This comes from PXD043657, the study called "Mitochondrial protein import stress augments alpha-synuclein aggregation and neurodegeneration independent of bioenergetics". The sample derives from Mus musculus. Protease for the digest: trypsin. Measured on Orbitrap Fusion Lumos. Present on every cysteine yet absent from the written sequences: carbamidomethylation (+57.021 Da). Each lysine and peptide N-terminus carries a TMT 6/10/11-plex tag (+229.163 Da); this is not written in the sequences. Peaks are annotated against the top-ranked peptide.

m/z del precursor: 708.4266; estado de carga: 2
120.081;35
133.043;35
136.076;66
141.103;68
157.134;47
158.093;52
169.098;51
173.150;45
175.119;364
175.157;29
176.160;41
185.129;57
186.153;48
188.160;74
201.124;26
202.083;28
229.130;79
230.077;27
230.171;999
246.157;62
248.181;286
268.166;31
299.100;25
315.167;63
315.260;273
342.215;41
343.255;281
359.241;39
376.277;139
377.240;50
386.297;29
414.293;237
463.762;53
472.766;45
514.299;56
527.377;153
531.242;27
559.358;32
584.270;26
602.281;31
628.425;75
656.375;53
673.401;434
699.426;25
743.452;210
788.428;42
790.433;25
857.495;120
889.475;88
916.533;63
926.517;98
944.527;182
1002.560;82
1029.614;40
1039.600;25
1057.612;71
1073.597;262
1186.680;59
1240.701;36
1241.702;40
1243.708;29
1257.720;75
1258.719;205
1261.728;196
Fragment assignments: 175.119: y1 | 246.157: y2 | 359.241: y3 | 559.358: y5 | 673.401: y6 | 788.428: y7 | 889.475: y8 | 1002.560: y9 | 1073.597: y10 | 343.255: b1 | 414.293: b2 | 527.377: b3 | 628.425: b4 | 743.452: b5 | 857.495: b6 | 944.527: b7 | 1057.612: b8 | 158.093: y1-17 | 229.130: y2-17 | 342.215: y3-17 | 656.375: y6-17 | 926.517: b7-18 | 1039.600: b8-18 | 315.260: a1 | 386.297: a2 | 916.533: a7 | 1029.614: a8 | 699.426: prec-18(2+) | 157.134: internal AL-28 | 185.129: internal AL | 201.124: internal SL | 202.083: internal NS | 230.077: internal DN | 315.167: internal NSL | 230.171: intact tag
Leading candidate: IALTDNSLIAR
Confidence in the match: firm, 99%
Other contenders: -
Mods: only the fixed ones
Monoisotopic mass: 1414.8347 Da
Error: +2.8 ppm
Share of listed intensity explained: 71%
Bond coverage: 10 of 10
Protein: Large ribosomal subunit protein uL30 (Rpl7, P14148)
Protein positions: 189-199
Taxon: Mus musculus
Observed mass: 1414.839 Da